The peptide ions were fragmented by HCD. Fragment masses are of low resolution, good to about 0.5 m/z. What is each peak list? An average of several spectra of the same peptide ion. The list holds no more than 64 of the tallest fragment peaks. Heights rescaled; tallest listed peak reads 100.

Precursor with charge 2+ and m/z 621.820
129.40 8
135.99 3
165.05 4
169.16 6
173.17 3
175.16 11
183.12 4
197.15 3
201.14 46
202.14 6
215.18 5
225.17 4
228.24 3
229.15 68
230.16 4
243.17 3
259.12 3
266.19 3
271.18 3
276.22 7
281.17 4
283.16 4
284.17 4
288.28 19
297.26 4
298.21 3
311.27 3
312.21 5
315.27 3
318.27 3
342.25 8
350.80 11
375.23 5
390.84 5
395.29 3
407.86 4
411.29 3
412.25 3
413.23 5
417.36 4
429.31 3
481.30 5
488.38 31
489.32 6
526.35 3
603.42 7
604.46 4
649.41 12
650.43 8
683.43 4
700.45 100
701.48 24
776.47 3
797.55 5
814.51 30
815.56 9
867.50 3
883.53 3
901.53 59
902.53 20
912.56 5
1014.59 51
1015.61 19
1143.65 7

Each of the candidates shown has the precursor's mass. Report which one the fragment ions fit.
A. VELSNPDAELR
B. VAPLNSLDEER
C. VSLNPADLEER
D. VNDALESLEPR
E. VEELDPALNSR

Which one? A, VELSNPDAELR.

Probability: 99%
Fragment ions:
  175.16 y1
  288.28 y2
  417.36 y3
  488.38 y4
  603.42 y5
  700.45 y6
  350.80 y6++
  814.51 y7
  407.86 y7++
  901.53 y8
  1014.59 y9
  1143.65 y10
  229.15 b2
  342.25 b3
  429.31 b4
  271.18 y2-NH3
  683.43 y6-NH3
  797.55 y7-NH3
  883.53 y8-H2O
  411.29 b4-H2O
  526.35 b5-NH3
  201.14 a2
  489.32 y4 M+1
  701.48 y6 M+1
  815.56 y7 M+1
  902.53 y8 M+1
  1015.61 y9 M+1